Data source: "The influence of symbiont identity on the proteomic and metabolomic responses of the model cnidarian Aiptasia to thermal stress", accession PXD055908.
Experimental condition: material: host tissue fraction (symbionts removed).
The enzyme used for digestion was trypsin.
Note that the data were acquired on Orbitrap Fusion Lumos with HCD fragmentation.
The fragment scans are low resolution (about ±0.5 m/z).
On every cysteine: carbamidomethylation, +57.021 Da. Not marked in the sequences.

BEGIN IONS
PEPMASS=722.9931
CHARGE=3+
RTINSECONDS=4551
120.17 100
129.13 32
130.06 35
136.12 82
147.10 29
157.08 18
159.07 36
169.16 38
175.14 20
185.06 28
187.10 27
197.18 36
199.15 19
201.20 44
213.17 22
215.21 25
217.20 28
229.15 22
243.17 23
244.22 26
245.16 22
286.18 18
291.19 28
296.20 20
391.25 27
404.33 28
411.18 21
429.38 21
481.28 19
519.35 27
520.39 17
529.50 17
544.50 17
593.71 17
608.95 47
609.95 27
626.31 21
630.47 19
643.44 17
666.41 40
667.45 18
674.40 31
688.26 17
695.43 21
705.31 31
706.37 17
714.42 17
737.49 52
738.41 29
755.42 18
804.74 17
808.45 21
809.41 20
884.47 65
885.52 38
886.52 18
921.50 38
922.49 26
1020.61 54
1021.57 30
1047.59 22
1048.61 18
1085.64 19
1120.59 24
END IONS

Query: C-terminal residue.
Lysine, symbol K.

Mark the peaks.
| m/z | ion |
|---|---|
| 120.17 | immonium F |
| 129.13 | y1-H2O |
| 136.12 | immonium Y |
| 147.10 | y1 |
| 159.07 | immonium W |
| 213.17 | b2-H2O |
| 217.20 | y2-NH3 |
| 291.19 | y3 |
| 404.33 | y4 |
| 519.35 | y5 |
| 666.41 | y6 |
| 667.45 | y6 13C |
| 737.49 | y7 |
| 738.41 | y7 13C |
| 884.47 | y8 |
| 885.52 | y8 13C |
| 1047.59 | y9 |
| 1048.61 | y9 13C |
| 1120.59 | b9 |

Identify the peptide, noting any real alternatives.
1) ETESPFWNEYFAFDIGSK, probability 0.99

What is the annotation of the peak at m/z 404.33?
Peak at m/z 404.33, assigned y4: the last 4 residues (IGSK), charge 1+.

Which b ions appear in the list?
b9.

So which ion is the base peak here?
The signal at m/z 120.17 corresponds to immonium F, namely the immonium ion of phenylalanine.

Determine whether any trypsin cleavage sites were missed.
Missed sites: 0.